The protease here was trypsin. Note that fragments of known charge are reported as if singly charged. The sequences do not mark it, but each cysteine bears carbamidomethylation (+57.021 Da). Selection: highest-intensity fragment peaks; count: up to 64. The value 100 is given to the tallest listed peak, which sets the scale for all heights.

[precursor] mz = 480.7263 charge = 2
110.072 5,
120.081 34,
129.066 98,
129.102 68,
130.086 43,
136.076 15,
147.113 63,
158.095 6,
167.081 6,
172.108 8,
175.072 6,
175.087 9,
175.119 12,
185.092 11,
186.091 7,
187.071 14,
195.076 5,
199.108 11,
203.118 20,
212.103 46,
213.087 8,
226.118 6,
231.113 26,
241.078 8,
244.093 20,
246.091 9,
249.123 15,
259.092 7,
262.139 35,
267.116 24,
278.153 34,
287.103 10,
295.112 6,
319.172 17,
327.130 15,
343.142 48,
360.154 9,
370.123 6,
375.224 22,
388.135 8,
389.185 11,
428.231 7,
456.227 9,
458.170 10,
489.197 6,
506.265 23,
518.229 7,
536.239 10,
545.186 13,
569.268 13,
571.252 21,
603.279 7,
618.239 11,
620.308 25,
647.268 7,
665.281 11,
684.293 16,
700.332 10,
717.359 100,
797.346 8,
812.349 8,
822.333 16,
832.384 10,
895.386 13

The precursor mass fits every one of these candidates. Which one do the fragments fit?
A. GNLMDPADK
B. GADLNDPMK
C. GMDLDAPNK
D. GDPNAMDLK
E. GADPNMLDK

Option E.

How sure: 99%
Annotation: 147.113 -> y1 +K, 262.139 -> y2 +D, 375.224 -> y3 +L, 506.265 -> y4 +M, 620.308 -> y5 +N, 717.359 -> y6 +P, 832.384 -> y7 +D, 129.066 -> b2 +GA, 244.093 -> b3 +D, 129.102 -> y1-18, 130.086 -> y1-17, 603.279 -> y5-17, 700.332 -> y6-17, 327.130 -> internal DPN, 343.142 -> internal PNM, 456.227 -> internal PNML, 458.170 -> internal DPNM, 571.252 -> internal PNMLD